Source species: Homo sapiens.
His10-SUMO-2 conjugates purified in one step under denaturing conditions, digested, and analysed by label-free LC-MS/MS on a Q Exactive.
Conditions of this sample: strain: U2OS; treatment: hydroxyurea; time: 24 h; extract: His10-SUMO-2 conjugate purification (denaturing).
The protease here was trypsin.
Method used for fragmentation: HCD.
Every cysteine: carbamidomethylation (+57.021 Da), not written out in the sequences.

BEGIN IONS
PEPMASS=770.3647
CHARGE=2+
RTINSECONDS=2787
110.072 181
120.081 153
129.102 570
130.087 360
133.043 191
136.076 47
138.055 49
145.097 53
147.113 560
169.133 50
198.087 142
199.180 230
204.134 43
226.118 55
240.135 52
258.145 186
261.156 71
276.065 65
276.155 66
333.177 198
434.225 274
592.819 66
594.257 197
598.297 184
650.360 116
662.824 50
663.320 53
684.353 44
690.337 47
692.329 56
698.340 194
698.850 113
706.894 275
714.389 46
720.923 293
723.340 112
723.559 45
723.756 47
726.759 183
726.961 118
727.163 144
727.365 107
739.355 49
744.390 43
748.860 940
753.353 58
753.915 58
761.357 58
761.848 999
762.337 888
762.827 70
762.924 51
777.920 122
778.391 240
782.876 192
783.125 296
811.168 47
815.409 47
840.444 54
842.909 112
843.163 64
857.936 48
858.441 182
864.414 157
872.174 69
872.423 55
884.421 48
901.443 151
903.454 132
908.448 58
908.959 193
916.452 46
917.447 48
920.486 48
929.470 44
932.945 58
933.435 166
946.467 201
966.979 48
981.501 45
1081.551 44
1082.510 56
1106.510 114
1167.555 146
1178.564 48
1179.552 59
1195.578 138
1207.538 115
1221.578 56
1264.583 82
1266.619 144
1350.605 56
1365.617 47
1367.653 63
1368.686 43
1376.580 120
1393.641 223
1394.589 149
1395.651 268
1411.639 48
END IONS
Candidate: (+43.01)-TAENFRALCTGEK (99%)
PTMs: carbamylation on the N-terminus; Calculated mass: 1538.7147 Da; Mass error: +0.1 ppm; Intensity explained: 43%; Cleavages seen: 10 of 12; Observed mass: 1538.715 Da; Order not fixed by the main ion series: F5-R6, A7-L8
Matched peaks: 761.848 is p-NH3^2, 129.102 is y1-H2O, 147.113 is y1, 130.087 is y1-NH3, 434.225 is y4, 1395.651 is y12, 778.391 is y7, 1393.641 is b12, 946.467 is b8, 333.177 is y3, 594.257 is y5, 698.340 is y12^2, 133.043 is C(cam) immonium, 258.145 is y2-H2O, 598.297 is y10^2, 120.081 is F immonium, 198.087 is b2-H2O, 1195.578 is y10, 1376.580 is b12-NH3, 1207.538 is b10, 1106.510 is b9, 1264.583 is b11, 276.155 is y2, 1179.552 is a10, 761.357 is p-H2O^2, 662.824 is y11^2, 917.447 is y8-NH3, 1178.564 is y10-NH3, 1365.617 is a12, 916.452 is y8-H2O, 1081.551 is y9